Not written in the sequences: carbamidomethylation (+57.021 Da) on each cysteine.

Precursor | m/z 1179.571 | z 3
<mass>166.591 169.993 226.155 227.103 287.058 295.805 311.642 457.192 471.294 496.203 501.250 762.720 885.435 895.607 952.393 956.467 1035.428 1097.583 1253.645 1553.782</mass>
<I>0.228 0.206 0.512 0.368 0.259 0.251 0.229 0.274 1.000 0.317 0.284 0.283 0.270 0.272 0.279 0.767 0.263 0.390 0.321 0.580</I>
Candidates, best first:
  KSGPMPTWAPSLETIEEEPETEPEEGTIPKNL | uncertain, 60%
Annotated peaks:
471.294  y4
1097.583  y10
1553.782  y14
501.250  b5
885.435  b8
956.467  b9
1253.645  b12
226.155  internal PK
227.103  internal EP
457.192  internal EPET

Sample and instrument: Organism of origin: Caenorhabditis elegans. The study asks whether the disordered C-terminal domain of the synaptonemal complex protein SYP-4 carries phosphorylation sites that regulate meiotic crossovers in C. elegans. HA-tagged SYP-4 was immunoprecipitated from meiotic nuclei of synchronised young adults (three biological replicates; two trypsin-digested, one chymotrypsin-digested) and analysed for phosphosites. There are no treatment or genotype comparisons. Experimental condition: strain: syp-4::ha(ie29); gfp::cosa-1(meIs8); genotype: HA-tagged SYP-4, GFP-tagged COSA-1; material: meiotic nuclei from germline; time: young adult (48 hours after L1); medium: peptone-enriched nematode growth medium with E. coli OP50; treatment: bait: anti-HA antibody (SYP-4::HA); extract: anti-HA immunoprecipitation, in-gel digestion. Protease used: chymotrypsin.